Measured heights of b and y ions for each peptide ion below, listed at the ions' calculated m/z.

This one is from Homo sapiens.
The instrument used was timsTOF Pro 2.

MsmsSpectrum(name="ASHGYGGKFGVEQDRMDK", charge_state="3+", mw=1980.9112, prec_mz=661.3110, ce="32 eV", Mz=[296.135, 353.157, 396.687, 453.217, 461.208, 516.220, 531.262, 539.253, 549.281, 595.783, 612.788, 664.308, 705.346, 733.856, 758.358, 792.367, 815.388, 843.899, 860.897, 912.428, 918.410, 921.409, 1020.478, 1061.516, 1077.499, 1224.568, 1466.706], relInt=[705, 196, 277, 999, 455, 830, 437, 392, 312, 437, 571, 196, 446, 464, 214, 214, 285, 839, 696, 740, 455, 277, 205, 116, 196, 500, 178], label=["b3", "b4", "y6(2+)", "b9(2+)", "y7(2+)", "b5", "b11(2+)", "y9(2+)", "y4", "b12(2+)", "y10(2+)", "y5", "y12(2+)", "y13(2+)", "b8", "y6", "y14(2+)", "y15(2+)", "b16(2+)", "y16(2+)", "b17(2+)", "y7", "y8", "b11", "y9", "y10", "y13"])

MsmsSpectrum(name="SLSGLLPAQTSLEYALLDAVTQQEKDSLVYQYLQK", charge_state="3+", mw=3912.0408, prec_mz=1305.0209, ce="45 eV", Mz=[345.177, 458.261, 571.345, 941.509, 1308.681, 1536.311, 1671.859], relInt=[999, 639, 480, 639, 759, 200, 799], label=["b4", "b5", "b6", "y7", "y22(2+)", "b29(2+)", "y29(2+)"])

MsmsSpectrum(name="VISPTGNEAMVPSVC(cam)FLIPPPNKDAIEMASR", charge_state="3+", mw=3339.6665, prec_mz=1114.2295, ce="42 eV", Mz=[300.192, 498.292, 616.309, 669.357, 713.361, 869.436, 1099.545, 1121.572, 1171.106, 1236.626, 1272.145, 1318.167, 1393.687, 1422.198, 1425.715, 1521.248], relInt=[932, 599, 719, 320, 480, 573, 146, 386, 480, 133, 999, 186, 133, 413, 706, 666], label=["b3", "b5", "y11(2+)", "b7", "y13(2+)", "b9", "b11", "y20(2+)", "y21(2+)", "y22(2+)", "y23(2+)", "b25(2+)", "y25(2+)", "y26(2+)", "y13", "y28(2+)"])

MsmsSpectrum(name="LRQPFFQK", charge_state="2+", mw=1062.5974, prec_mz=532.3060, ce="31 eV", Mz=[270.192, 275.171, 398.251, 422.240, 495.304, 569.308, 642.372, 666.361, 789.441, 794.420, 917.499, 950.521], relInt=[270, 85, 400, 217, 128, 18, 999, 95, 702, 75, 215, 90], label=["b2", "y2", "b3", "y3", "b4", "y4", "b5", "y5", "b6", "y6", "b7", "y7"])

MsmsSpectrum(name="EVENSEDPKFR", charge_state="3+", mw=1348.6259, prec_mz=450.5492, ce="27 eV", Mz=[274.171, 322.187, 439.722, 450.282, 496.743, 547.335, 662.362, 791.405, 878.437, 992.480], relInt=[355, 34, 44, 293, 283, 999, 37, 82, 72, 95], label=["y4(2+)", "y2", "y7(2+)", "y3", "y8(2+)", "y4", "y5", "y6", "y7", "y8"])

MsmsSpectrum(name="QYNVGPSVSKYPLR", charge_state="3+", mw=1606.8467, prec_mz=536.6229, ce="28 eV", Mz=[288.203, 292.129, 385.256, 431.761, 475.277, 505.241, 523.803, 548.319, 552.314, 601.848, 658.870, 676.414, 763.446, 862.515, 949.547, 1046.599, 1103.621], relInt=[84, 621, 588, 487, 747, 176, 411, 999, 504, 336, 327, 101, 546, 193, 243, 487, 319], label=["y2", "b2", "y3", "y7(2+)", "y8(2+)", "b4", "y9(2+)", "y4", "y10(2+)", "y11(2+)", "y12(2+)", "y5", "y6", "y7", "y8", "y9", "y10"])

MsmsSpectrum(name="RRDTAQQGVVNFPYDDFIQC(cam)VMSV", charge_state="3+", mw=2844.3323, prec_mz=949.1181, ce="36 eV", Mz=[336.159, 428.723, 435.227, 457.234, 506.768, 556.302, 595.258, 613.323, 686.858, 723.316, 735.384, 816.916, 836.400, 874.429, 931.943, 1005.477, 1062.019, 1126.048, 1206.063, 1213.523, 1225.640, 1255.598, 1321.118, 1364.634, 1473.639, 1620.707], relInt=[372, 548, 441, 637, 999, 950, 685, 607, 940, 431, 127, 235, 98, 264, 646, 401, 588, 803, 676, 137, 98, 421, 833, 127, 108, 255], label=["y3", "b7(2+)", "y4", "b8(2+)", "b9(2+)", "b10(2+)", "y5", "b11(2+)", "b12(2+)", "y6", "b13(2+)", "b14(2+)", "y7", "b15(2+)", "b16(2+)", "b17(2+)", "b18(2+)", "b19(2+)", "b20(2+)", "y10", "b11", "b21(2+)", "b22(2+)", "b23(2+)", "y12", "y13"])

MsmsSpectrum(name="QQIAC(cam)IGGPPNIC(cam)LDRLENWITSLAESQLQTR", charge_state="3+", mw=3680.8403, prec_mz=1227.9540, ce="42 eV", Mz=[370.208, 441.246, 714.360, 771.382, 828.403, 1409.666, 1484.751], relInt=[466, 333, 577, 555, 333, 222, 999], label=["b3", "b4", "b6", "b7", "b8", "b13", "y26(2+)"])

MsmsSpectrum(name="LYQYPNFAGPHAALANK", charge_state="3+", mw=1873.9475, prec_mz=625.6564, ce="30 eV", Mz=[261.156, 277.155, 332.193, 405.213, 411.235, 445.277, 516.314, 548.799, 568.277, 587.351, 605.820, 654.346, 724.410, 735.878, 821.463, 878.484, 949.521, 1096.590, 1307.686], relInt=[515, 683, 127, 285, 255, 51, 229, 265, 229, 122, 367, 999, 56, 438, 138, 280, 51, 56, 51], label=["y2", "b2", "y3", "b3", "y8(2+)", "y4", "y5", "y11(2+)", "b4", "y6", "y12(2+)", "y13(2+)", "y7", "y14(2+)", "y8", "y9", "y10", "y11", "y13"])